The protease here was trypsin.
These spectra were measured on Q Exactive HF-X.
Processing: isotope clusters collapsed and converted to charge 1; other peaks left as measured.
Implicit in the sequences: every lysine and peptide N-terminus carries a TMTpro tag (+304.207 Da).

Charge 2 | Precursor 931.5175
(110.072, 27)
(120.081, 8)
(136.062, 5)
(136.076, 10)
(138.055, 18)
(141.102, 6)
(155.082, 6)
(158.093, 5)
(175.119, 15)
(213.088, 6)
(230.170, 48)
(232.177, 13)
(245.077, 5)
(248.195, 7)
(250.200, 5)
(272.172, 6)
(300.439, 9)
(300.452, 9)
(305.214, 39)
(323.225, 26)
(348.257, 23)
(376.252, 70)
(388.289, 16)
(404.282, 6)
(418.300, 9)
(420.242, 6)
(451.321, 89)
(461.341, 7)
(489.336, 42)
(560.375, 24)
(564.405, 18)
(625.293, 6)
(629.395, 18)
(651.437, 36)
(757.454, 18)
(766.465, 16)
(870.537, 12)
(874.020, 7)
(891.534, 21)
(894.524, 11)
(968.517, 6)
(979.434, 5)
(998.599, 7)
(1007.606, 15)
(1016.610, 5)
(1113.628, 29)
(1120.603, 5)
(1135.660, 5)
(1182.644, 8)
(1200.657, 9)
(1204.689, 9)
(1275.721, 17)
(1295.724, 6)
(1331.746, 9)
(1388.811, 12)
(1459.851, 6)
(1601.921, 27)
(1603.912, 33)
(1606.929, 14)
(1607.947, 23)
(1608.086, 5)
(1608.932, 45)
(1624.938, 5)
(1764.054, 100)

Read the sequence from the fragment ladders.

The precursor appears at m/z 931.5175 with charge 2+; its neutral mass is 1861.020 Da.

The y ions, taken from the C-terminus, build up from water plus a proton (19.018):
y1 451.321: +432.303 = K(+304.21)
y2 564.405: +113.084 = L/I
y3 651.437: +87.032 = S
y4 766.465: +115.028 = D
y5 894.524: +128.059 = Q
y6 1007.606: +113.082 = L/I
y7 1135.660: +128.054 = Q
From the last y ion up to MH+: 726.37 = an unread stretch

The b ions, taken from the N-terminus, build up from a proton (1.007):
b1 376.252: +375.245 = A with the terminal +304.21
b2 489.336: +113.084 = L/I
b3 560.375: +71.039 = A
b? 968.517: +408.142 = an unread stretch

From b 560.375, y 1135.660 and the neutral mass: 167.00 = S(+79.97)

Calculated mass 1861.021 Da; matched peptide ALAS[+79.9663]QLQDSLK. The mass differences alone cannot distinguish L from I.

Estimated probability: 0.99
Identified fragments: 305.214 -> cleaved tag; 348.257 -> a1; 376.252 -> b1; 451.321 -> y1; 461.341 -> a2; 489.336 -> b2; 560.375 -> b3; 564.405 -> y2; 629.395 -> b4-H3PO4; 651.437 -> y3; 757.454 -> b5-H3PO4; 766.465 -> y4; 870.537 -> b6-H3PO4; 894.524 -> y5; 968.517 -> b6; 998.599 -> b7-H3PO4; 1007.606 -> y6; 1113.628 -> b8-H3PO4; 1135.660 -> y7; 1200.657 -> b9-H3PO4; 1204.689 -> y8-H3PO4; 1275.721 -> y9-H3PO4; 1388.811 -> y10-H3PO4